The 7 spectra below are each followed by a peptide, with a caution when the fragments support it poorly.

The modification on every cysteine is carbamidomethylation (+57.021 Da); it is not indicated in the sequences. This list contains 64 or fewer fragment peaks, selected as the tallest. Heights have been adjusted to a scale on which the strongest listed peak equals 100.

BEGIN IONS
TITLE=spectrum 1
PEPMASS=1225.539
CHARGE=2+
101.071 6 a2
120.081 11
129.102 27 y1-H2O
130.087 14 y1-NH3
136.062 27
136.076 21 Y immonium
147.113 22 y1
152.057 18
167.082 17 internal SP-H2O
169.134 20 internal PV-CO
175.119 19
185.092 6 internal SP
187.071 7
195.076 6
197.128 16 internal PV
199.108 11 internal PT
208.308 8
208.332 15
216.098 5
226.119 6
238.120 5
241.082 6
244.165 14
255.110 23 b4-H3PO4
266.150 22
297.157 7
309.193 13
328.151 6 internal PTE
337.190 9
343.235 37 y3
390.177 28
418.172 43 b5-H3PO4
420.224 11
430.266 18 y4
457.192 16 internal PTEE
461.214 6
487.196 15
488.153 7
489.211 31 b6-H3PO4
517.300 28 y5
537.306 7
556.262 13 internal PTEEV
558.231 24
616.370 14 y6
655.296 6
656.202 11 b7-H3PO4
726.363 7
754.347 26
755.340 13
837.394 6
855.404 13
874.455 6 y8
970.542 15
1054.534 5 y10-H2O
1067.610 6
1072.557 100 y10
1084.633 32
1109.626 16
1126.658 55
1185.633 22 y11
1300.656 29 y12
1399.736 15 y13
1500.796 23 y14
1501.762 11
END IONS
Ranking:
1. AGS[Phospho]GYAS[Phospho]PVTVDIPTEEVSSPVK [almost certain, 98%]
Mods: phosphorylation on S3 and phosphorylation on S7; Formula: C100H162N24O43P2; Observed mass: 2449.063 Da; Residues the ladder does not order: A1-V9, P14-T15, P21-V22

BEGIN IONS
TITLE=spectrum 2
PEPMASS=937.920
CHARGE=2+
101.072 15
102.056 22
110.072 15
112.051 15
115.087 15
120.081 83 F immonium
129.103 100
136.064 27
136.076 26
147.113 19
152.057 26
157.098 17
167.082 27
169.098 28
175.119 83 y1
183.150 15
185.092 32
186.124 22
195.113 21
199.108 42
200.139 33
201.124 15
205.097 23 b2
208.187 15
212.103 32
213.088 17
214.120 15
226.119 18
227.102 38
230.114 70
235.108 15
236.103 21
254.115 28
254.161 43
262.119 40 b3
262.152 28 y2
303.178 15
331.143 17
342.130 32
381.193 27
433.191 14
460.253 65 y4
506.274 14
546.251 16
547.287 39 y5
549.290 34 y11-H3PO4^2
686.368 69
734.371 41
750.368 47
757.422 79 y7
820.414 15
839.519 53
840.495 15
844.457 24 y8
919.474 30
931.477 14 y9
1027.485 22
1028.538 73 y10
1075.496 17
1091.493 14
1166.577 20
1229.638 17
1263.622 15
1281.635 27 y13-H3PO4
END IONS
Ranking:
1. FGGFSPSS[Phospho]PSSPLSPTSR [more likely than not, 65%]
2. FGGFS[Phospho]PSSPSSPLSPTSR [less likely, 20%]
3. FGGFSPS[Phospho]SPSSPLSPTSR [less likely, 10%]
The site of the modification is ambiguous.
Observed mass: 1873.825 Da

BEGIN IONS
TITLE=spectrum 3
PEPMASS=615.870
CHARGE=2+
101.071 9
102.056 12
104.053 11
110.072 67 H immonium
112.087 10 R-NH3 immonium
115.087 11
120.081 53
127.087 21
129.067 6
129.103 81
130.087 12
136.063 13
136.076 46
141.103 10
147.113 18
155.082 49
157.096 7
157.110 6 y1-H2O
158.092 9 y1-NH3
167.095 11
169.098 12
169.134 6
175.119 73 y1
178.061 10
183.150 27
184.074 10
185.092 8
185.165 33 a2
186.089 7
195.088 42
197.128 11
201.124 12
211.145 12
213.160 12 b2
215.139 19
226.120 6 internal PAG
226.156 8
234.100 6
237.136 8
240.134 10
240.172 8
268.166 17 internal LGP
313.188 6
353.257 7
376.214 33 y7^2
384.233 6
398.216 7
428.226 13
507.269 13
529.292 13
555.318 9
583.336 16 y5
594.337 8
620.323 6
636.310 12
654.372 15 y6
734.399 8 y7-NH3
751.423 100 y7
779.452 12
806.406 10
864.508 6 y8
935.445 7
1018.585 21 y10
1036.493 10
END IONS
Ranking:
1. VLGPLPAGTLHR [almost certain, 99%]
Mods: none; Formula: C56H95N17O14; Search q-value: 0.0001; Observed mass: 1229.725 Da; Residues the ladder does not order: V1-L2, G3-P4, G8-H11

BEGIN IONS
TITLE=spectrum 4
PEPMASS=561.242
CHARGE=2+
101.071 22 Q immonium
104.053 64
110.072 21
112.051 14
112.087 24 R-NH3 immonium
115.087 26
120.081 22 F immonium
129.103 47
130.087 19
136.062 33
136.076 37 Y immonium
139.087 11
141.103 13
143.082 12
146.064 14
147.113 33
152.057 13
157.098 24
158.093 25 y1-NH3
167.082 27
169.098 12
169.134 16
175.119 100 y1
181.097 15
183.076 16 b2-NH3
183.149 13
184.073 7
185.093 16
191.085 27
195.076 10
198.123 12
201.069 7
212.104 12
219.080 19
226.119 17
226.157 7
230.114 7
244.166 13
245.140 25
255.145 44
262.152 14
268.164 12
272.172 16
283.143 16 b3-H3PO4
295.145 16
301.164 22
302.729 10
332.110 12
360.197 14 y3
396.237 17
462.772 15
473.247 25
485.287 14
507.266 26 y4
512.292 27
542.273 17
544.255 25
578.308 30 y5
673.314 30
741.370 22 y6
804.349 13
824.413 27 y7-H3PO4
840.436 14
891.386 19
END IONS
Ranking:
1. AQT[Phospho]YAFGQR [almost certain, 99%]
Mods: phosphorylation on T3; Formula: C46H69N14O17P; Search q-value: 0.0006; Observed mass: 1120.469 Da; Residues the ladder does not order: A1-T3, G7-Q8

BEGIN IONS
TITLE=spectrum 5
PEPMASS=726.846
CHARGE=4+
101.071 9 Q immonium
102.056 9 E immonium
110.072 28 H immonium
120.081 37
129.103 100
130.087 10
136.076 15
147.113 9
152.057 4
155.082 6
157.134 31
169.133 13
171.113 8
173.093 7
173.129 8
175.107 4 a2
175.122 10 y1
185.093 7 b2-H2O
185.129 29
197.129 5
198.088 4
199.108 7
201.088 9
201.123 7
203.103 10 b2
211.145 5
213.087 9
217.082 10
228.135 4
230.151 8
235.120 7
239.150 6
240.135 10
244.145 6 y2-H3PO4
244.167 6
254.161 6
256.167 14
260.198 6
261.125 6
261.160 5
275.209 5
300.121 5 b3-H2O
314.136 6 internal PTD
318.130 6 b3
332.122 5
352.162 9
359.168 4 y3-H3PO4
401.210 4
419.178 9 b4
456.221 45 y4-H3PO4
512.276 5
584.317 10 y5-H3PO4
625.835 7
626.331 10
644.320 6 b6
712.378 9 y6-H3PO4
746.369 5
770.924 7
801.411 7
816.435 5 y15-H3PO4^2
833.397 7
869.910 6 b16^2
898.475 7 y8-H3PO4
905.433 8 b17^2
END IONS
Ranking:
1. TTDTKPTDVDTPHSELAVSVQKPDS[Phospho]R [almost certain, 99%]
Mods: phosphorylation on S25; Formula: C118H195N34O49P; Observed mass: 2903.355 Da; Residues the ladder does not order: K5-P6, T7-L16, V18-S25

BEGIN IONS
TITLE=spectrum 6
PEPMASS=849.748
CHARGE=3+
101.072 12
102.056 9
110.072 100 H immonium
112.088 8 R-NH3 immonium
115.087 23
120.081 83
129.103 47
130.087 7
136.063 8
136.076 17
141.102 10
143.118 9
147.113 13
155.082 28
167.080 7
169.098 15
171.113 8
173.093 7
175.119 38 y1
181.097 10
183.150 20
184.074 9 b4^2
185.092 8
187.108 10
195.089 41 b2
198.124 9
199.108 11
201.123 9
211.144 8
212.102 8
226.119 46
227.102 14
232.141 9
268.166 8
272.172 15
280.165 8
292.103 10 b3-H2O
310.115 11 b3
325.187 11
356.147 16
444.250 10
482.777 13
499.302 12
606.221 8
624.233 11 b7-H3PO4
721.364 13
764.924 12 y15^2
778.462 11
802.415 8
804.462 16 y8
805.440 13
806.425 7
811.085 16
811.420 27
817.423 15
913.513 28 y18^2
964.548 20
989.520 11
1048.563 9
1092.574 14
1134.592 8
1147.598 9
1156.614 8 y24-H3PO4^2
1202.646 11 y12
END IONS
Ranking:
1. HGDGSTS[Phospho]PSIAVRPSVDTTTAALAR [about even, 55%]
2. HGDGS[Phospho]TSPSIAVRPSVDTTTAALAR [less likely, 25%]
3. HGDGST[Phospho]SPSIAVRPSVDTTTAALAR [less likely, 10%]
The site of the modification is ambiguous.
Observed mass: 2546.222 Da

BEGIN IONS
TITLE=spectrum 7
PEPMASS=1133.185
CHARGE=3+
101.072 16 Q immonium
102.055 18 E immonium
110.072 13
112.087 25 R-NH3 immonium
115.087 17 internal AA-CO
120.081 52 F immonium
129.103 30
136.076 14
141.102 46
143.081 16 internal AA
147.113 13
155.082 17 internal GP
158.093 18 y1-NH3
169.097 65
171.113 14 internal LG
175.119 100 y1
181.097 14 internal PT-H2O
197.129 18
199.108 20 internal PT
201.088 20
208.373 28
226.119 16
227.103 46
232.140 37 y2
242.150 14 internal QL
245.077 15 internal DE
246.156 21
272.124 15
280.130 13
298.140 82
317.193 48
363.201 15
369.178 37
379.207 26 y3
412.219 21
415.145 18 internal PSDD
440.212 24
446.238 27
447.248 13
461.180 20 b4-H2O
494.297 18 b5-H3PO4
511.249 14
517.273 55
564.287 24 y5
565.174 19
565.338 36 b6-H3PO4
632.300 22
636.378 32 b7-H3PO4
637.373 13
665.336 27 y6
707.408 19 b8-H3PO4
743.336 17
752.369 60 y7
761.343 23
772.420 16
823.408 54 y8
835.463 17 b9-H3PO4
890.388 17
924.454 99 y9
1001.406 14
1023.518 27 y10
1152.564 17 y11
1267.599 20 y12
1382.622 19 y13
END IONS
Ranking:
1. LS[Phospho]PTLAAAQLQLGPSDDEGADDEVTASTNAFGR [highly likely, 95%]
2. LSPT[Phospho]LAAAQLQLGPSDDEGADDEVTASTNAFGR [less likely, 5%]
The site of the modification is ambiguous.
Mods: phosphorylation on S2; Formula: C139H222N39O58P; Observed mass: 3396.533 Da; Residues the ladder does not order: L1-A20, N29-A30

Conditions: The sample derives from Neurospora crassa. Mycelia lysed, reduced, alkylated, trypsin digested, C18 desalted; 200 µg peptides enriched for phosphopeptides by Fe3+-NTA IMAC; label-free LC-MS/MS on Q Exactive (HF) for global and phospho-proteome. The protease here was trypsin.